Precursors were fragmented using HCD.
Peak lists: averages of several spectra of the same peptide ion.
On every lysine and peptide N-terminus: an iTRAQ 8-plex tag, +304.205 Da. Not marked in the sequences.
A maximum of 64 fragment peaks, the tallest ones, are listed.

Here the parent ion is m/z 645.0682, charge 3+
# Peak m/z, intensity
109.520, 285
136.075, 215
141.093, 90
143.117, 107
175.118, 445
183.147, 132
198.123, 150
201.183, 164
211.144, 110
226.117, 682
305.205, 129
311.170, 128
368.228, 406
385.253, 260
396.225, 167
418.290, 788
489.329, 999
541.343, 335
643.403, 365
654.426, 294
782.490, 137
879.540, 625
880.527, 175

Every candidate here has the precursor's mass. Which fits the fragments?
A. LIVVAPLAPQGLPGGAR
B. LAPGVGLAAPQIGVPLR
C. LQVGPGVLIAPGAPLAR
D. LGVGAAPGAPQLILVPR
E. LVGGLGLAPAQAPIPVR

LAPGVGLAAPQIGVPLR, choice B.

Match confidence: 0.99
Identified fragments: 175.12: y_1, 183.15: PL-CO internal, 198.12: PQ-CO internal, 211.14: PL internal, 226.12: PQ internal, 311.17: PGVG internal, 368.23: y_3-NH3, 385.25: y_3, 396.23: PQIG internal, 418.29: b_1, 489.33: b_2, 541.34: y_5, 643.40: b_4, 654.43: y_6, 782.49: y_7, 879.54: y_8